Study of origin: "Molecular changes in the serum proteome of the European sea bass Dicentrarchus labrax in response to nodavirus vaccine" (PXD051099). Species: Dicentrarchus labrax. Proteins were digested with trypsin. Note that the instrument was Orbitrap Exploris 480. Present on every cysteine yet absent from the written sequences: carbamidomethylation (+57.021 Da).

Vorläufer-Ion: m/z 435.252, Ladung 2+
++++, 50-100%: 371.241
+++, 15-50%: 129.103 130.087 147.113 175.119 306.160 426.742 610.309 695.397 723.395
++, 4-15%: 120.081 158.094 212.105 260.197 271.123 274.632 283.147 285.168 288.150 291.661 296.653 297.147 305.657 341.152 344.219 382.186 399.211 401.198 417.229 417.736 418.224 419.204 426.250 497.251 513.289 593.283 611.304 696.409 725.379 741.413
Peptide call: QRNPNLK (probable, 95%)
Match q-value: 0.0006
Order not fixed by the main ion series: Q1-R2, P4-N5
What each peak is: 129.10 -> y1-H2O+, 130.09 -> y1-NH3+, 147.11 -> y1+, 260.20 -> y2+, 285.17 -> b2+, 296.65 -> b5-H2O++, 297.15 -> b5-NH3++, 305.66 -> b5++, 382.19 -> b3-NH3+, 399.21 -> b3+, 426.25 -> prec-H2O++, 426.74 -> prec-NH3++, 593.28 -> b5-NH3+, 610.31 -> b5+, 695.40 -> a6+, 723.40 -> b6+